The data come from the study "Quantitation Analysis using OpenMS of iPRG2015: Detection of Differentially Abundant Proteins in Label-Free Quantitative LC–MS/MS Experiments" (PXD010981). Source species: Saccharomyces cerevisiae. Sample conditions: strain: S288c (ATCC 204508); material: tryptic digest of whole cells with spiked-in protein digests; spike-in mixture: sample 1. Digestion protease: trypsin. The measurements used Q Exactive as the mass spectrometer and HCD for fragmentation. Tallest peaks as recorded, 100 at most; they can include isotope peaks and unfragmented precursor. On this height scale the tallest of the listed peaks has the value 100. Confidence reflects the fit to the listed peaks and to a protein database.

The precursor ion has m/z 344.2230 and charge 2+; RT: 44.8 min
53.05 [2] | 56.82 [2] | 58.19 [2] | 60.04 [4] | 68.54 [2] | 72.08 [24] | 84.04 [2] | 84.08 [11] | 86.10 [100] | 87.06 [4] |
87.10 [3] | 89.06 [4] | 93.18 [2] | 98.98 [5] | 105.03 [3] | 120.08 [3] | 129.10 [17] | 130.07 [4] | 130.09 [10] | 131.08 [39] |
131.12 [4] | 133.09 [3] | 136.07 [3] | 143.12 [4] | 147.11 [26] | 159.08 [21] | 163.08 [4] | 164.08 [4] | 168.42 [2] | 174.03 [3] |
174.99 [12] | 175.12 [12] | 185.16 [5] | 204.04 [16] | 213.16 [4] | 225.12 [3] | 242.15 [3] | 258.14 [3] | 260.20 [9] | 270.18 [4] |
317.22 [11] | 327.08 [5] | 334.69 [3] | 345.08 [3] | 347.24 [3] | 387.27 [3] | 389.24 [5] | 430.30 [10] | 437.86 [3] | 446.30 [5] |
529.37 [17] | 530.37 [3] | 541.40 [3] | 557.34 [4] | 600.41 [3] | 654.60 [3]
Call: SAVLGLK
Estimated confidence: 99%
Chemical formula: C31H58N8O9 | Calculated monoisotopic mass: 686.4327 Da | Mass error: -1.8 ppm | Share of listed intensity explained: 69%
Marked peaks: immonium L/I 86.10; a2 131.08; y1 147.11; immonium V 72.08; b2 159.08; y5 529.37; y1-18 129.10; immonium K-17 84.08; y3 317.22; y1-17 130.09; y4 430.30; y2 260.20; VL-28 internal 185.16; VL internal 213.16; a1 60.04; VLG internal 270.18; immonium L/I isotope 87.10; y6 600.41; y5 isotope 530.37; b3 258.14